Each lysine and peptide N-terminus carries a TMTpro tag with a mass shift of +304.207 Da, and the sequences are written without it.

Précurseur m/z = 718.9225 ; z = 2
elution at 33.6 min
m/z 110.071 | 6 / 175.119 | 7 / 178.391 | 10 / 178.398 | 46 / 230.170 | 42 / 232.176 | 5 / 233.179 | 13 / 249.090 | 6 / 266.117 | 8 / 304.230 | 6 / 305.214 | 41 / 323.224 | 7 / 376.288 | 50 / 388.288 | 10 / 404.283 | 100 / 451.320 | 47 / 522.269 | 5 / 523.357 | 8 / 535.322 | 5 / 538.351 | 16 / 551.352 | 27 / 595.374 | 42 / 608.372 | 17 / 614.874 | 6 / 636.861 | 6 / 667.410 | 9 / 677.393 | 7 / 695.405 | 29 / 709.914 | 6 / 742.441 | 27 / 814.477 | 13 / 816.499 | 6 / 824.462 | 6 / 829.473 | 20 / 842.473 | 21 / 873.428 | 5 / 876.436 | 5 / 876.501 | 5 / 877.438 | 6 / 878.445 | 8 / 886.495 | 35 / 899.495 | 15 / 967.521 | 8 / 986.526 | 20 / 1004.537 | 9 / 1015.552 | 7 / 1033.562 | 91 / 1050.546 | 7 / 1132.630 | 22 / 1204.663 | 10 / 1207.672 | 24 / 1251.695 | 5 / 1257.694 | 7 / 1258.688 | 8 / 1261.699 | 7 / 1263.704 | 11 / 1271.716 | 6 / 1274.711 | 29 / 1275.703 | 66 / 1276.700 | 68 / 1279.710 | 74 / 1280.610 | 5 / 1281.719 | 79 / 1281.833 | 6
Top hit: VFGSFGSK - very strong
Modifications: only the fixed ones
Monoisotopic mass: 1435.8320 Da
Matched intensity: 49%
Source protein: Inclusion body clearance protein IML2 (IML2, P47031)
Protein positions: 4-11
Species: Saccharomyces cerevisiae
Residues whose order the peaks leave open: none
Marked peaks:
m/z 110.071 | 6 <?> / 175.119 | 7 <?> / 178.391 | 10 <?> / 178.398 | 46 <?> / 230.170 | 42 <?> / 232.176 | 5 <?> / 233.179 | 13 <?> / 249.090 | 6 <?> / 266.117 | 8 <?> / 304.230 | 6 <?> / 305.214 | 41 <cleaved tag> / 323.224 | 7 <?> / 376.288 | 50 <a(1)> / 388.288 | 10 <?> / 404.283 | 100 <b(1)> / 451.320 | 47 <y(1)> / 522.269 | 5 <?> / 523.357 | 8 <a(2)> / 535.322 | 5 <?> / 538.351 | 16 <y(2)> / 551.352 | 27 <b(2)> / 595.374 | 42 <y(3)> / 608.372 | 17 <b(3)> / 614.874 | 6 <?> / 636.861 | 6 <?> / 667.410 | 9 <a(4)> / 677.393 | 7 <b(4)-H2O> / 695.405 | 29 <b(4)> / 709.914 | 6 <parent-H2O 2+> / 742.441 | 27 <y(4)> / 814.477 | 13 <a(5)> / 816.499 | 6 <?> / 824.462 | 6 <b(5)-H2O> / 829.473 | 20 <y(5)> / 842.473 | 21 <b(5)> / 873.428 | 5 <?> / 876.436 | 5 <?> / 876.501 | 5 <?> / 877.438 | 6 <?> / 878.445 | 8 <?> / 886.495 | 35 <y(6)> / 899.495 | 15 <b(6)> / 967.521 | 8 <?> / 986.526 | 20 <b(7)> / 1004.537 | 9 <?> / 1015.552 | 7 <y(7)-H2O> / 1033.562 | 91 <y(7)> / 1050.546 | 7 <?> / 1132.630 | 22 <?> / 1204.663 | 10 <?> / 1207.672 | 24 <?> / 1251.695 | 5 <?> / 1257.694 | 7 <?> / 1258.688 | 8 <?> / 1261.699 | 7 <?> / 1263.704 | 11 <?> / 1271.716 | 6 <?> / 1274.711 | 29 <?> / 1275.703 | 66 <?> / 1276.700 | 68 <?> / 1279.710 | 74 <?> / 1280.610 | 5 <?> / 1281.719 | 79 <?> / 1281.833 | 6 <?>

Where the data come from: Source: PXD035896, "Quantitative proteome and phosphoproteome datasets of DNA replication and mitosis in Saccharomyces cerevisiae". The sample originates from Saccharomyces cerevisiae. The study profiles proteome and phosphoproteome changes during S-phase progression and mitotic arrest in budding yeast. Triplicate cultures were synchronized in G1 with alpha factor and released into fresh medium (harvested at 30 and 40 min, early and late S-phase) or into nocodazole (harvested at 90 min, mitotic arrest). Samples were multiplexed with TMT isobaric tags. Cells harvested by centrifugation, rinsed with 20% TCA, digested, TMT-labelled and multiplexed; proteome and phosphopeptide-enriched fractions analysed on Orbitrap Fusion Lumos and Orbitrap Eclipse. Enzyme used for proteolysis: trypsin. The spectra were recorded with HCD fragmentation.